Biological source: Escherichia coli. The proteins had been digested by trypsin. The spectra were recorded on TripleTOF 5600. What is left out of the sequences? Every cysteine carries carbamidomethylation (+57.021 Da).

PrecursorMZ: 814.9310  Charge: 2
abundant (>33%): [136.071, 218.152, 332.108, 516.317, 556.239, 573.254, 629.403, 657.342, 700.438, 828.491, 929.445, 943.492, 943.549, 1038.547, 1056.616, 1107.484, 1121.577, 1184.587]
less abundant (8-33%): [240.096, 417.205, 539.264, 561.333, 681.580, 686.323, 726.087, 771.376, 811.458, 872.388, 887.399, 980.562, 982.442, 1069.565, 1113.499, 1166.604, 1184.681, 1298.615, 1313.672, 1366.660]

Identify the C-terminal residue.
The residue is lysine (K).

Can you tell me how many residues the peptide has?
Residue count: 15.

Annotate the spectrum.
1056.616 [y10], 516.317 [y5], 629.403 [y6], 828.491 [y8], 218.152 [y2], 573.254 [b5], 1184.587 [b11], 700.438 [y7], 332.108 [int SDE], 1184.681 [y11], 686.323 [b6], 811.458 [y8-NH3], 1298.615 [b12], 982.442 [b9-H2O]

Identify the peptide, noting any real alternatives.
ISDEQLDQAIANIAK (confidence 0.99)